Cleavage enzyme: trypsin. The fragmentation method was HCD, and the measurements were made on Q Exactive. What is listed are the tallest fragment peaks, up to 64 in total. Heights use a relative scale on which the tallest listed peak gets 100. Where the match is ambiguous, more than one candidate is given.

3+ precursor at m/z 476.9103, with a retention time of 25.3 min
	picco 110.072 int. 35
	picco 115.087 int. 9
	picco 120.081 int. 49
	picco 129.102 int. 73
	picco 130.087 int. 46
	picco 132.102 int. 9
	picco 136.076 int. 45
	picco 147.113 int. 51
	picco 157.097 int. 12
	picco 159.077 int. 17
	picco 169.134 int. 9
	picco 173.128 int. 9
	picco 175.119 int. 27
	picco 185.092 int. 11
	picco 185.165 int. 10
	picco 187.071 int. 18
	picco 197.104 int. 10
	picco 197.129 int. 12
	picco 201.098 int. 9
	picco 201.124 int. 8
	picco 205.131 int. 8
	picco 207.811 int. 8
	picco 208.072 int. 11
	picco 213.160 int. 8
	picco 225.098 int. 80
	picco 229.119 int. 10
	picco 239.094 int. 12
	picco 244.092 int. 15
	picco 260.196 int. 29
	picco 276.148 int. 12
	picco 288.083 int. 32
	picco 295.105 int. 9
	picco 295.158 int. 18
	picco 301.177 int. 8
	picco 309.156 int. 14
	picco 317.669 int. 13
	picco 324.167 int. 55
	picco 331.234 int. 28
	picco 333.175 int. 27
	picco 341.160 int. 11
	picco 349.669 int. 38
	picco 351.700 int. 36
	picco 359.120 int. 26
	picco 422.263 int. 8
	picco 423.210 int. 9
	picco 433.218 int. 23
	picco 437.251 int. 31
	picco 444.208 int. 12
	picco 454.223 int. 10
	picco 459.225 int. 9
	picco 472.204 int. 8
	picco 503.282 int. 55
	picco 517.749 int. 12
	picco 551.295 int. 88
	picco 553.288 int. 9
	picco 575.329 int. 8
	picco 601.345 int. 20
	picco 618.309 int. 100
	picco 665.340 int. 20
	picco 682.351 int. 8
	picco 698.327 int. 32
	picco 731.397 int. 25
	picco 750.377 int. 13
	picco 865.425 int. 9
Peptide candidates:
  SHVINM(ox)LDGDALK | 0.99
Modified residues: oxidation on M6
Chemical formula: C60H101N17O21S
Monoisotopic mass: 1427.7079 Da
Bond coverage: 10 of 12
Order not shown by the fragments: S1-H2, G9-D10
Matched peaks: {"110.072": "imm H", "129.102": "y1-H2O", "130.087": "y1-NH3", "147.113": "y1", "159.077": "internal DA-CO", "185.165": "internal VI-CO", "187.071": "internal DA", "197.104": "a2", "201.124": "internal LD-CO", "213.160": "internal VI", "225.098": "b2", "229.119": "internal LD", "244.092": "internal GDA", "260.196": "y2", "276.148": "b5++", "288.083": "internal DGD", "324.167": "b3", "331.234": "y3", "349.669": "b6++", "359.120": "internal DGDA", "437.251": "b4", "503.282": "y5", "551.295": "b5", "553.288": "y10++", "618.309": "y6", "698.327": "b6", "731.397": "y7"}